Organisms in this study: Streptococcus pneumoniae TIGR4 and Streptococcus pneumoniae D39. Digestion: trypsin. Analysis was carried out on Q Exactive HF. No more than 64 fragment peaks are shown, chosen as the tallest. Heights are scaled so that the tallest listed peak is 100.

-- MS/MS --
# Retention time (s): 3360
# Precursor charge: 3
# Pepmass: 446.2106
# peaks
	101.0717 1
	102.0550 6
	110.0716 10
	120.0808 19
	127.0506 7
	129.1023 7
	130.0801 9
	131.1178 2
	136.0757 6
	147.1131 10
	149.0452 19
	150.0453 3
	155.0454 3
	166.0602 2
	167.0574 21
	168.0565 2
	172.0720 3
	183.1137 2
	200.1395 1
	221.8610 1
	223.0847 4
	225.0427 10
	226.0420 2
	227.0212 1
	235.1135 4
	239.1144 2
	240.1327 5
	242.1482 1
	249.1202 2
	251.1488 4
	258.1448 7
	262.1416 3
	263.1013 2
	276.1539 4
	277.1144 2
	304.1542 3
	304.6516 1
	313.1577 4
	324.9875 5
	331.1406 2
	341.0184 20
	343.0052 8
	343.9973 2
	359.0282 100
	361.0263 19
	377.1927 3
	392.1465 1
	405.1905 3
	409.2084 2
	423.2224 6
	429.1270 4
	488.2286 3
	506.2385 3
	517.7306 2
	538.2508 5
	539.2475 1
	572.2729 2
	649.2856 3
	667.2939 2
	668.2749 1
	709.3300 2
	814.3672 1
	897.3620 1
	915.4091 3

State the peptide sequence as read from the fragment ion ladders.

The precursor m/z of 446.2106 at charge 3+ translates to a neutral mass of 1335.610 Da.

The y series goes from the C-terminus, and its starting value is water plus a proton (19.018):
y1 147.1131: +128.0953 = K
y2 276.1539: +129.0408 = E
y3 423.2224: +147.0685 = F
y4 538.2508: +115.0284 = D
y5 667.2939: +129.0431 = E
y6 814.3672: +147.0733 = F
y7 915.4091: +101.0419 = T
From the last y ion to the intact peptide (MH+): 421.21 = a gap (residues unknown)

From these steps alone: <gap 421.21>TFEDFEK.

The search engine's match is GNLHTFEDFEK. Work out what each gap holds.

Gap 421.21 -> GNLH (421.207)
Calculated mass 1335.610 Da; observed 1335.610 Da.

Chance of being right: 99%
Marked peaks:
102.0550: imm(E)
110.0716: imm(H)
120.0808: imm(F)
129.1023: y1-H2O
147.1131: y1
155.0454: b2-NH3
172.0720: b2
258.1448: y2-H2O
276.1539: y2
392.1465: internal FED
405.1905: b4-NH3
423.2224: y3
506.2385: b5-NH3
517.7306: y8-H2O++
538.2508: y4
649.2856: y5-H2O
667.2939: y5
814.3672: y6
915.4091: y7